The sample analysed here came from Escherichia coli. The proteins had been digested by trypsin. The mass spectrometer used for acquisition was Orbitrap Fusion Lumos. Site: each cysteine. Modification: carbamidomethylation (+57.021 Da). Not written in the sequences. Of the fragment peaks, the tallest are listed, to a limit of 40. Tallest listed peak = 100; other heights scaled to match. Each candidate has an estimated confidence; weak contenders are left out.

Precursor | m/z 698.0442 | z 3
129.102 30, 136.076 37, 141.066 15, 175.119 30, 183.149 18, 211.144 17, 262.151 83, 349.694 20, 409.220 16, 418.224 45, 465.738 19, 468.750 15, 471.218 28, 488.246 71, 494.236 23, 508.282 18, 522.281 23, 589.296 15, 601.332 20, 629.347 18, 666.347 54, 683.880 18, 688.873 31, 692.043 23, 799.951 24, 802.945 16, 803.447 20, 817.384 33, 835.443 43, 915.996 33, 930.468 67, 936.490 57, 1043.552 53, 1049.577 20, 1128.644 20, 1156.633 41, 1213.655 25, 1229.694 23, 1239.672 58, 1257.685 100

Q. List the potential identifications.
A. {"YSSRPPEILLTHPLPESR": "99%"}

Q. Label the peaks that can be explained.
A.
  136.076 imm Y
  175.119 y1
  183.149 internal PL-CO
  211.144 internal PL
  262.151 y2
  349.694 y6++
  409.220 y7-H2O++
  418.224 y7++
  465.738 b8++
  468.750 y8++
  471.218 y4-NH3
  488.246 y4
  494.236 b4
  522.281 b9++
  601.332 y5
  629.347 b11++
  688.873 b12-H2O++
  692.043 parent-H2O+++
  799.951 y14++
  802.945 b14++
  803.447 b14++ M+1
  817.384 b7
  835.443 y7
  915.996 b16++
  930.468 b8
  936.490 y8
  1043.552 b9
  1049.577 y9
  1128.644 a10
  1156.633 b10
  1229.694 a11
  1239.672 b11-H2O
  1257.685 b11

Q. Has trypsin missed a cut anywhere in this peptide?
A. No missed sites.